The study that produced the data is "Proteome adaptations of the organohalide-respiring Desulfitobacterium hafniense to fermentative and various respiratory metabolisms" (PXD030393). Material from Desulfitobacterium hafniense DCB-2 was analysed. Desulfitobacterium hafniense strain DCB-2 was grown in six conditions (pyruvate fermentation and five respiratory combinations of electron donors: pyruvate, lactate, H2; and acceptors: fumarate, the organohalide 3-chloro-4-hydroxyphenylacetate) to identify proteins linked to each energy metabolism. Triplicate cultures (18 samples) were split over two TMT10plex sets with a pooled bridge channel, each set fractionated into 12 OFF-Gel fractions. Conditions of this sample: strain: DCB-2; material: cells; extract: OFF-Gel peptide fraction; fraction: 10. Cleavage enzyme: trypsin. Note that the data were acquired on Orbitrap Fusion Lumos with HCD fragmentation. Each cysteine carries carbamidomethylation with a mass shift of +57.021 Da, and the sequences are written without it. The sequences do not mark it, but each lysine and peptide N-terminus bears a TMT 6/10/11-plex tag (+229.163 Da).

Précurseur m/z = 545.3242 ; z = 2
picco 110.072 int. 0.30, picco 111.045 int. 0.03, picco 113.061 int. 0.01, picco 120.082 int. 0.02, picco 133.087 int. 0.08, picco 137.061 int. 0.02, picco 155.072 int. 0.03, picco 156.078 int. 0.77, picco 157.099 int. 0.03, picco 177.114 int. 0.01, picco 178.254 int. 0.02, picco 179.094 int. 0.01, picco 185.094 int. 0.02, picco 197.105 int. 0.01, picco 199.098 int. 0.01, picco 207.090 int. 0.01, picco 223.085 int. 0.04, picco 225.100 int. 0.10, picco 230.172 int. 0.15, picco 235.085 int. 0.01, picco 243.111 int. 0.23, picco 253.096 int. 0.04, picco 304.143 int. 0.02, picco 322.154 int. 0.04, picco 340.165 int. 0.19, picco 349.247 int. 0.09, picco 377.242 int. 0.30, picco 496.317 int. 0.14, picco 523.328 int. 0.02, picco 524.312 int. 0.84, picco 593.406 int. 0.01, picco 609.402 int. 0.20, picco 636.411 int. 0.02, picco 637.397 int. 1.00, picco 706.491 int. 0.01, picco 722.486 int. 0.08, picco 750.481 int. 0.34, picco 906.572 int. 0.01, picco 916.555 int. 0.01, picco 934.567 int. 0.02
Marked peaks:
* 637.397 = b3
* 524.312 = b2
* 156.078 = y1
* 750.481 = b4
* 377.242 = b1
* 110.072 = immonium H
* 243.111 = y2
* 609.402 = a3
* 340.165 = y3
* 230.172 = whole tag
* 496.317 = a2
* 225.100 = y2-H2O
* 349.247 = a1
* 722.486 = a4
* 322.154 = y3-H2O
* 157.099 = int. PS-CO
* 934.567 = b6
* 185.094 = int. PS
* 120.082 = immonium F
* 916.555 = b6-H2O
* 906.572 = a6
Sequence: FFLIPSH 99%
Modifications: only the fixed ones; Elemental formula: C52[13C]4H81N10[15N]O11; Matched intensity: 92%; Species: Desulfitobacterium hafniense; Measured neutral mass: 1088.634 Da; Cleavage: one end was not made by the enzyme; Residues the ladder does not order: none